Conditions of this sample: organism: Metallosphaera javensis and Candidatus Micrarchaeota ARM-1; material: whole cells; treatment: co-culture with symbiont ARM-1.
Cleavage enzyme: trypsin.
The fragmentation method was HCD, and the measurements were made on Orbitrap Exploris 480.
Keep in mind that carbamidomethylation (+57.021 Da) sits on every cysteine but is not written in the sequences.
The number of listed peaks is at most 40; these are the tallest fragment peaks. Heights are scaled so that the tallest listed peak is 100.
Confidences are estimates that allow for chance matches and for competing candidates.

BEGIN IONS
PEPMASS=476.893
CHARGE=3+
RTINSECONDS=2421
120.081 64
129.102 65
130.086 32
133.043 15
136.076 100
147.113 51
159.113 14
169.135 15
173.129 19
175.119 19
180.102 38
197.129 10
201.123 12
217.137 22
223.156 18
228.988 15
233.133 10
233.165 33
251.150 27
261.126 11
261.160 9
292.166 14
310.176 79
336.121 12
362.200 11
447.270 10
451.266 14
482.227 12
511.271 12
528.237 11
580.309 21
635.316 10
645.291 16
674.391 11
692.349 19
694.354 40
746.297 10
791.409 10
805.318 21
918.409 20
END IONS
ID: LM[+15.9949]LHICYGDYK
P(correct): 99%
Runners-up: none
Molecular formula: C64H97N15O18S2; Theoretical neutral mass: 1427.6577 Da; Backbone bonds with an ion: 8 of 10; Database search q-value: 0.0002
Explained peaks: {"y1-H2O": 129.102, "y1-NH3": 130.086, "C(cam) immonium": 133.043, "Y immonium": 136.076, "y1": 147.113, "b2-CH4SO": 197.129, "a2": 233.133, "b2": 261.126, "y2-H2O": 292.166, "y2": 310.176, "internal YGD": 336.121, "b4-CH4SO": 447.270, "y4": 482.227, "b4": 511.271, "y8^2+": 528.237, "y5": 645.291, "y6": 805.318, "y7": 918.409}